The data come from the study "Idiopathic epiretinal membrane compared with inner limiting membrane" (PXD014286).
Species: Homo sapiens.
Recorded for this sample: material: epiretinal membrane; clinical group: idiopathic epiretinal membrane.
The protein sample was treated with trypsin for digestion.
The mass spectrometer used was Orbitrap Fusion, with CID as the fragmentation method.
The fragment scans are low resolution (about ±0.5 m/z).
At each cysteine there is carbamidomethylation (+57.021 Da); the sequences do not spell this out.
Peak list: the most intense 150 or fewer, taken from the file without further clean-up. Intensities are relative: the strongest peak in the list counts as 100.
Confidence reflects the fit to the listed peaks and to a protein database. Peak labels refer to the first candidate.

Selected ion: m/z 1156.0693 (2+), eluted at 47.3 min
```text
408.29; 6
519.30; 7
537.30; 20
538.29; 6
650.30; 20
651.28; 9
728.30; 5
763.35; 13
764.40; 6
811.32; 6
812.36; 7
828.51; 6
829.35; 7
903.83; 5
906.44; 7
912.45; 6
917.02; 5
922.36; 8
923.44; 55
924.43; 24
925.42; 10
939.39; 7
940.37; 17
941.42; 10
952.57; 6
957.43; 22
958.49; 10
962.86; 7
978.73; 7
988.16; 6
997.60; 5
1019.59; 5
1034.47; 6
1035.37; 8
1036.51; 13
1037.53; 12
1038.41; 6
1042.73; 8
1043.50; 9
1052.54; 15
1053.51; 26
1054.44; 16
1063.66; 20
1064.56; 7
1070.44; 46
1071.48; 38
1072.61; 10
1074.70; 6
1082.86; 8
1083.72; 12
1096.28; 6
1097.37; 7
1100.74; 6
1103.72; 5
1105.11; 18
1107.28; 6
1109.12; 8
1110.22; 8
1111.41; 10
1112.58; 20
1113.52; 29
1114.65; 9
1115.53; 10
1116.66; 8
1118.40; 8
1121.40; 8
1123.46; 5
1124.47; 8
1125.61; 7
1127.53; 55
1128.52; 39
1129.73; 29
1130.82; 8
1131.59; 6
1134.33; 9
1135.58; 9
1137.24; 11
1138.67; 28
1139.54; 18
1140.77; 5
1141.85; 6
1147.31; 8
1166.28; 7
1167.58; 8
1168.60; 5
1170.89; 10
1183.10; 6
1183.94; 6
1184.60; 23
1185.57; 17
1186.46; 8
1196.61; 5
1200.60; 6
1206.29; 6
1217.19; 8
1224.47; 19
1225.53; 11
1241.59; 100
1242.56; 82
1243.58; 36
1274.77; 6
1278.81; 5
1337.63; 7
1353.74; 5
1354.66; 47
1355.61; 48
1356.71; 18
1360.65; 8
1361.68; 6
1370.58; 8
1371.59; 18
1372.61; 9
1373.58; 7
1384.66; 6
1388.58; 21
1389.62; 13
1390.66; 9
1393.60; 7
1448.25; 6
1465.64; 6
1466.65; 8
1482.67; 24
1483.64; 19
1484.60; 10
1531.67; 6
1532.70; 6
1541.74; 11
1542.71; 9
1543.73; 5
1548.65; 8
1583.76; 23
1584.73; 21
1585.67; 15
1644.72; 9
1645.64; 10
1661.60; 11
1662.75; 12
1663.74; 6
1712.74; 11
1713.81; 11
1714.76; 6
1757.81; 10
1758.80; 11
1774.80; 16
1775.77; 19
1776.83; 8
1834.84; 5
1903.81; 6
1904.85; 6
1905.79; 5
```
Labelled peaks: 408.29: y3+ +NFK, 537.30: y4+ +E, 650.30: y5+ +I, 763.35: y6+ +I, 923.44: y7+ +C, 1127.53: y9+ +GF, 1241.59: y10+ +N, 1354.66: y11+ +I, 1482.67: y12+ +Q, 1583.76: y13+ +T, 1712.74: y14+ +E, 728.30: b6+, 829.35: b7+ +T, 957.43: b8+ +Q, 1184.60: b10+ +IN, 1388.58: b12+ +GF, 1548.65: b13+ +C, 1774.80: b15+ +II, 1903.81: b16+ +E, 519.30: y4-H2O+, 906.44: y7-NH3+, 1337.63: y11-NH3+, 1465.64: y12-NH3+, 811.32: b7-H2O+, 812.36: b7-NH3+, 939.39: b8-H2O+, 940.37: b8-NH3+, 1167.58: b10-NH3+, 1370.58: b12-H2O+, 1371.59: b12-NH3+, 1531.67: b13-NH3+, 1644.72: b14-NH3+, 1757.81: b15-NH3+, 1360.65: a12+, 1052.54: b9-H2O+ or y8-H2O+, 1053.51: b9-NH3+ or y8-NH3+, 1070.44: y8+ or b9+, 1224.47: b11-NH3+ or y10-NH3+, 538.29: y4+ iso1, 651.28: y5+ iso1, 764.40: y6+ iso1, 924.43: y7+ iso1, 941.42: b8-NH3+ iso1, 958.49: b8+ iso1, 1128.52: y9+ iso1, 1168.60: b10-NH3+ iso1, 1185.57: b10+ iso1, 1242.56: y10+ iso1, 1355.61: y11+ iso1, 1372.61: b12-NH3+ iso1, 1389.62: b12+ iso1, 1483.64: y12+ iso1, 1532.70: b13-NH3+ iso1, 1584.73: y13+ iso1, 1645.64: b14-NH3+ iso1, 1713.81: y14+ iso1, 1758.80: b15-NH3+ iso1, 1775.77: b15+ iso1, 1904.85: b16+ iso1
Best match: LLENEETQINGFCIIENFK
Match probability: 99%
Error: +1.7 ppm
Share of listed intensity explained: 56%
Bonds covered: 11 of 18
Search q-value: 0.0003
Protein: Retinaldehyde-binding protein 1 (RLBP1, P12271)
Residues: 187-205